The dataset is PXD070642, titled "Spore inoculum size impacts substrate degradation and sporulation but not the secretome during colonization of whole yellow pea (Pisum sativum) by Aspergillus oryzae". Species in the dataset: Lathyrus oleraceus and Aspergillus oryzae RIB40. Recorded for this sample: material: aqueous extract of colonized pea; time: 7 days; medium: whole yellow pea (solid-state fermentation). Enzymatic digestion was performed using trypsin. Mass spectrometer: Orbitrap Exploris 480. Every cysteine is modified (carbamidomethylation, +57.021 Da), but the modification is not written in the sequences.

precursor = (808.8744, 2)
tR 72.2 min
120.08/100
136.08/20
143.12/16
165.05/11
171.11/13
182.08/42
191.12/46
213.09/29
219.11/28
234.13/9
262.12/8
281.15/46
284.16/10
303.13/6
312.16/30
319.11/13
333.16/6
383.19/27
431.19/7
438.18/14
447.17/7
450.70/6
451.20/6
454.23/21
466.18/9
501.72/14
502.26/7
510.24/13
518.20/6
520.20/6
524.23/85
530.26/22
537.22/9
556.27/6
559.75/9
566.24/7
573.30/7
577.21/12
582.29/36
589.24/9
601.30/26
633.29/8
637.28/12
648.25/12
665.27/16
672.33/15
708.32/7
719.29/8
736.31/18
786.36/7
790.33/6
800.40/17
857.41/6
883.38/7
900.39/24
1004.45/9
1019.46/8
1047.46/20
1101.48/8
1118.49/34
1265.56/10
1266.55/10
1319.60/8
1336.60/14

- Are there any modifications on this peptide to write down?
  Yes, the peptide carries oxidation on M10.

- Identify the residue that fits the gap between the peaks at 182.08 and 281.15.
  Observed difference: 99.07. Matching residue: valine (V). Residue mass: 99.07.

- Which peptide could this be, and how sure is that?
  {"AFPDVAAQGM[+15.9949]NFAVY": "high, 99%"}

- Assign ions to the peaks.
  F immonium at 120.08; Y immonium at 136.08; internal-VA-CO at 143.12; internal-VA at 171.11; y1 at 182.08; a2 at 191.12; internal-PD at 213.09; b2 at 219.11; internal-NF-CO at 234.13; internal-NF at 262.12; y2 at 281.15; internal-PDV at 312.16; internal-GM[+15.9949]N at 319.11; internal-NFA at 333.16; internal-PDVA at 383.19; b4 at 431.19; internal-QGM[+15.9949]N at 447.17; internal-PDVAA at 454.23; internal-GM[+15.9949]NF at 466.18; a5 at 502.26; b5 at 530.26; a6 at 573.30; internal-PDVAAQ at 582.29; b6 at 601.30; b7 at 672.33; b8 at 800.40; b9 at 857.41; b10 at 1004.45; b11-NH3 at 1101.48; b11 at 1118.49; b12 at 1265.56; b13-NH3 at 1319.60; b13 at 1336.60